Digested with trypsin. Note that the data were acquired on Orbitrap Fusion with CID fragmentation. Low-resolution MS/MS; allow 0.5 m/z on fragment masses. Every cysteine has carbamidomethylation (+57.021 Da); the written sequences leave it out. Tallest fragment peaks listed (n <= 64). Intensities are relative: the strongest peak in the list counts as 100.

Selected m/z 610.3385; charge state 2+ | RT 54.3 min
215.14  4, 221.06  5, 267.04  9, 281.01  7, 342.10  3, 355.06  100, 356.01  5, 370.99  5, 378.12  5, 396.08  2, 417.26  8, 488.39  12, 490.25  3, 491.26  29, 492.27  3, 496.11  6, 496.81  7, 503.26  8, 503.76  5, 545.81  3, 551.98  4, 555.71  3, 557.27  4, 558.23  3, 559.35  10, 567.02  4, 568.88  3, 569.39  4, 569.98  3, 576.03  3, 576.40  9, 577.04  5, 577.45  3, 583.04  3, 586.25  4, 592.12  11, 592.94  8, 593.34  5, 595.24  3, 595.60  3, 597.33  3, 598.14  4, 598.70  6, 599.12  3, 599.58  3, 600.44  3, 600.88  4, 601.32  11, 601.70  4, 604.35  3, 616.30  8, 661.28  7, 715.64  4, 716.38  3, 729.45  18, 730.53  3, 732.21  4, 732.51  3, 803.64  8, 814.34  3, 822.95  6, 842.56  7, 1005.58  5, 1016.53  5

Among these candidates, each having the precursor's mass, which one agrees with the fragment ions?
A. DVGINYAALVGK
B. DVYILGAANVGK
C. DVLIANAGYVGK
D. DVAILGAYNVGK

Choice B (DVYILGAANVGK).

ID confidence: 99%
Annotation:
215.14 b2
378.12 b3
417.26 y4
488.39 y5
491.26 b4
492.27 b4 iso1
559.35 y6
576.40 a5
586.25 b5-H2O
601.32 prec-H2O 2+
604.35 b5
616.30 y7
661.28 b6
729.45 y8
730.53 y8 iso1
732.51 b7
842.56 y9
1005.58 y10
1016.53 b10